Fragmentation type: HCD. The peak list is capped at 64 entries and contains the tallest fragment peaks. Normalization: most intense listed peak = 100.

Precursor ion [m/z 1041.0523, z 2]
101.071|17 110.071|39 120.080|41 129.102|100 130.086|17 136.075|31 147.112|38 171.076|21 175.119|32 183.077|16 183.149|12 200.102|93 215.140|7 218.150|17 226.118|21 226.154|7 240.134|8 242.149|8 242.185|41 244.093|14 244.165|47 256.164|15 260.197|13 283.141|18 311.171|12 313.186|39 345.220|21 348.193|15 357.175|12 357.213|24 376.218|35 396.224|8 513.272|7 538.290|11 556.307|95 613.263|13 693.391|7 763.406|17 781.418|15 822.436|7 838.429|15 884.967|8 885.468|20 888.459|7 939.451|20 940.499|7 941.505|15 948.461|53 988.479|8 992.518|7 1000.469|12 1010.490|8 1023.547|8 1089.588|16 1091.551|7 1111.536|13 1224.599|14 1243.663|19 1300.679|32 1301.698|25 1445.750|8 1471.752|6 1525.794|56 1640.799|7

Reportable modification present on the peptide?
Nope.

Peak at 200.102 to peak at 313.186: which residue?
The residue matching the gap of 113.084 is leucine or isoleucine (L/I), residue mass 113.084.

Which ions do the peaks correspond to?
- y1, 147.112
- y2, 218.150
- y4, 376.218
- y7, 693.391
- y8, 822.436
- y13, 1243.663
- y14, 1300.679
- y16, 1525.794
- y16 2+, 763.406
- y18 2+, 884.967
- y19 2+, 941.505
- b2, 200.102
- b3, 313.186
- b5, 556.307
- b7, 781.418
- b10, 992.518
- y1-H2O, 129.102
- y1-NH3, 130.086
- b2-NH3, 183.077
- int. PQ, 226.118
- int. QL, 242.149
- int. LK, 242.185
- int. PQG, 283.141
- int. LKD, 357.213
- immonium Q, 101.071
- immonium F, 120.080

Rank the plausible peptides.
AQLKDPQGPGPGLEAFVSAAK
How sure: 99%

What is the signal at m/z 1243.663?
m/z 1243.663 is labelled y13, which refers to the last 13 residues (PGPGLEAFVSAAK), charge 1+.

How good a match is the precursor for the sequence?
The calculated m/z comes out at 1041.0549, for an error of -2.5 ppm.

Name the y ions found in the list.
y1, y2, y4, y7, y8, y13, y14, y16, y18 and y19.